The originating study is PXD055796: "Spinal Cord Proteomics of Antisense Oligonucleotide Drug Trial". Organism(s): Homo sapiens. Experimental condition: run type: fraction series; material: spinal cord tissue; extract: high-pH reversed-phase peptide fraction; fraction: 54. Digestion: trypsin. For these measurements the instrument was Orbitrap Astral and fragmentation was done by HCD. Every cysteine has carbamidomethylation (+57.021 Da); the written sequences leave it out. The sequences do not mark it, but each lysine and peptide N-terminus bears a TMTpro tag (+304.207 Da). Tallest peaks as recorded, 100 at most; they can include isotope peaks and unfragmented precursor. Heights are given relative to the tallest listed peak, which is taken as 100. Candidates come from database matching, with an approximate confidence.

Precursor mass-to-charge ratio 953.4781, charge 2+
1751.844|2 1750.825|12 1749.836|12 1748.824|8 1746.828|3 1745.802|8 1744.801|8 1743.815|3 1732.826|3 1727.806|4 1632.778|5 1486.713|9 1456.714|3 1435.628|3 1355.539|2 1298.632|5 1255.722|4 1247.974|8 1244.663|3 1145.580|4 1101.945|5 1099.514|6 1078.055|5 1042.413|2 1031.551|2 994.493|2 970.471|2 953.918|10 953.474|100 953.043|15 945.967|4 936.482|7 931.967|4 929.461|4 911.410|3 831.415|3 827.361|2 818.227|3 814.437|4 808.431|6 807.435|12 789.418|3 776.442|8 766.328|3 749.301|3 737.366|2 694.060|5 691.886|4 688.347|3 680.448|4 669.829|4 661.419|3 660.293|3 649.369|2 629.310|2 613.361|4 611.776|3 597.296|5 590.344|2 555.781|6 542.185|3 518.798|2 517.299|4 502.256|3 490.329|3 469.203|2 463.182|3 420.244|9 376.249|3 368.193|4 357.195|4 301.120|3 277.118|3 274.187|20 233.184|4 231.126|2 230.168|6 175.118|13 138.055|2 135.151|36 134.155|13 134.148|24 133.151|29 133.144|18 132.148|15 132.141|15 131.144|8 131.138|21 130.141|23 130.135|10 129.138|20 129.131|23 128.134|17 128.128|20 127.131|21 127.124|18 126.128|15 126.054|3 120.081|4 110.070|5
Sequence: DTSSFQEGTVFEVR, confident, 99%
Monoisotopic mass: 1904.9441 Da
Mass error: -1.3 ppm
Bonds covered: 7 of 13
Organism: Homo sapiens
Measured neutral mass: 1904.942 Da
Residues the ladder does not order: T2-S3, S4-Q6, G8-T9, V10-E12
Ion assignments:
  120.081 imm. F
  126.128 tag reporter
  127.124 tag reporter
  127.131 tag reporter
  128.128 tag reporter
  128.134 tag reporter
  129.131 tag reporter
  129.138 tag reporter
  130.135 tag reporter
  130.141 tag reporter
  131.138 tag reporter
  131.144 tag reporter
  132.141 tag reporter
  132.148 tag reporter
  133.144 tag reporter
  133.151 tag reporter
  134.148 tag reporter
  134.155 tag reporter
  135.151 tag reporter
  175.118 y1
  274.187 y2
  420.244 b1
  597.296 y10-H2O++
  649.369 y5
  789.418 y7-H2O
  807.435 y7
  808.431 y7 13C
  936.482 y8
  953.474 parent++
  970.471 b6
  1099.514 b7
  1298.632 y11
  1486.713 y13
  1632.778 b12